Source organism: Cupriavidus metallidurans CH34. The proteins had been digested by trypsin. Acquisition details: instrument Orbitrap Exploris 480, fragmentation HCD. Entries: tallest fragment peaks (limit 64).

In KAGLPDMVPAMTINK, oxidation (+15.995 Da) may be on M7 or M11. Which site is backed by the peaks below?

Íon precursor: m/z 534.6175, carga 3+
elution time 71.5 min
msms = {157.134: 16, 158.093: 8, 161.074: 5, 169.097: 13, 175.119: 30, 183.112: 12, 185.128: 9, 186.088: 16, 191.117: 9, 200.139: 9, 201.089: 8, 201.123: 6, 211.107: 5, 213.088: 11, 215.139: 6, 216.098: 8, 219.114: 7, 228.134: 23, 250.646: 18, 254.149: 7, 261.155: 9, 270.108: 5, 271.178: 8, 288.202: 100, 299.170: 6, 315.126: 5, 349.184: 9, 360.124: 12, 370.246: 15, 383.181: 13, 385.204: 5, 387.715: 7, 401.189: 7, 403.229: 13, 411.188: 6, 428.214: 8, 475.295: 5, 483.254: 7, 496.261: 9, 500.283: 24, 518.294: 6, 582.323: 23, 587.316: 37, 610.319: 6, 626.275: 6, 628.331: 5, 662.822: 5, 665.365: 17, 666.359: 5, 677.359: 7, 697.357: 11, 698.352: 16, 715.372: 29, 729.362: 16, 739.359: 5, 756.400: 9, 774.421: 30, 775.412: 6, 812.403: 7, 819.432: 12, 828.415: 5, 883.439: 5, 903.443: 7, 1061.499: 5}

Fits M7, not M11: y6 at 677.359, b7 at 729.362 and y7 at 774.421. Site assignment: M7 (KAGLPDM(+15.99)VPAMTINK).

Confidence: 0.99
Identified fragments:
y2 261.155
y4 475.295
y6 677.359
y7 774.421
y7++ 387.715
b2 200.139
b4 370.246
b6 582.323
b7 729.362
b8 828.415
y7-H2O 756.400
b2-NH3 183.112
b7-CH4SO 665.365
Probable co-eluting peptide: LNAELSAGMQSPDIR [z=3] - y1 175.119, b2 228.134, y2 288.202, b3 299.170, y3 403.229, b4 428.214, y4 500.283, y5 587.316, b6 628.331, y6 715.372, y10 1061.499